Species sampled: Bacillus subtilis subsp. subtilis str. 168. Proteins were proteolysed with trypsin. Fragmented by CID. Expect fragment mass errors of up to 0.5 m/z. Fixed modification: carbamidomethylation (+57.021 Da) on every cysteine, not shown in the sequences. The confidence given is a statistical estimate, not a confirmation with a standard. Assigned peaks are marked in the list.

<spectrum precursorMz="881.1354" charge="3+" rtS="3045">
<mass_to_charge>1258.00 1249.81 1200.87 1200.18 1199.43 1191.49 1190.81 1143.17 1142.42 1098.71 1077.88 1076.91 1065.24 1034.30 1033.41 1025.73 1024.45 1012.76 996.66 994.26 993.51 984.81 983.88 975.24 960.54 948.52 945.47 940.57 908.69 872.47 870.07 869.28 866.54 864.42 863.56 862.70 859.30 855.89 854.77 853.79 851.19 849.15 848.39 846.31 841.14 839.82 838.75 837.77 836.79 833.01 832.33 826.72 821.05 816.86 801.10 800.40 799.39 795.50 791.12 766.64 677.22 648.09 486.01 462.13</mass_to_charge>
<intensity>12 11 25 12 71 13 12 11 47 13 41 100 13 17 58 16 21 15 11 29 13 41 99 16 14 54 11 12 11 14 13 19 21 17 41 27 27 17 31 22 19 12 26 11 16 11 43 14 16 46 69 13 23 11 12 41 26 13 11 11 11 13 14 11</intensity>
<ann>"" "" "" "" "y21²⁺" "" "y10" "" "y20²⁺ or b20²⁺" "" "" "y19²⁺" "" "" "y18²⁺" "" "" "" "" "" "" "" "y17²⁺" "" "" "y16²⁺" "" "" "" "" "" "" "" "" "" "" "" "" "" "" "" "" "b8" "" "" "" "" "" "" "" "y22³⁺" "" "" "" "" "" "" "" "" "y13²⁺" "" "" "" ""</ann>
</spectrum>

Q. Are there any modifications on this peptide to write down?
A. No modification to report.

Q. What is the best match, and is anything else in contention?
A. FPNMSVATVYNNLRVFRESGLVK
Confidence: 0.99

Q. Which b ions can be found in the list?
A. b8.

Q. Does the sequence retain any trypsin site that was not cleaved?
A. After R14 and R17; 2 in total.